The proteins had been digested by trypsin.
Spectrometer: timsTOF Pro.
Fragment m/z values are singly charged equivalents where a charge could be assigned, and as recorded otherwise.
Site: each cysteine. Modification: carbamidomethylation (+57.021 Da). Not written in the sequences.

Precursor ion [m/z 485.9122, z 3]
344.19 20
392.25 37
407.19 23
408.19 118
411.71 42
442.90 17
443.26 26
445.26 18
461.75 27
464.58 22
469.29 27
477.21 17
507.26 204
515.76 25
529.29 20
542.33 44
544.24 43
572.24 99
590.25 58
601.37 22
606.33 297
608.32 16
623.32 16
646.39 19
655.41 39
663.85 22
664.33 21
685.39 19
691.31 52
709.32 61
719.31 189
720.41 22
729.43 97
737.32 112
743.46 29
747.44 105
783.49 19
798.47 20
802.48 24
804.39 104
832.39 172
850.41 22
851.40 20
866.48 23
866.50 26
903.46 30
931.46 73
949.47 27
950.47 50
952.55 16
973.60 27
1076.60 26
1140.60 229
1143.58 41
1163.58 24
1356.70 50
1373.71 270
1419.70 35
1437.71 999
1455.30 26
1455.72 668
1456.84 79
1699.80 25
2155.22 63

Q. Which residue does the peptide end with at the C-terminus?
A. Lysine, i.e. K.

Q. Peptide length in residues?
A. Peptide length = 11 residues.

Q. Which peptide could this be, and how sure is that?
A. EWHHFLVVNM(ox)K (confidence 99%)

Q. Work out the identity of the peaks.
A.
1455.72 precursor
606.33 y5
1140.60 y9
507.26 y4
719.31 b5-18
832.39 b6-18
408.19 y3
737.32 b5
572.24 b4-18
931.46 b7-18
709.32 a5
590.25 b4
542.33 y5-64
655.41 y6-64
949.47 b7
1076.60 y9-64
443.26 y4-64
515.76 b8-18(2+)
866.48 y7
663.85 y10(2+)
464.58 precursor-64(3+)
850.41 b6
344.19 y3-64
442.90 y10(3+)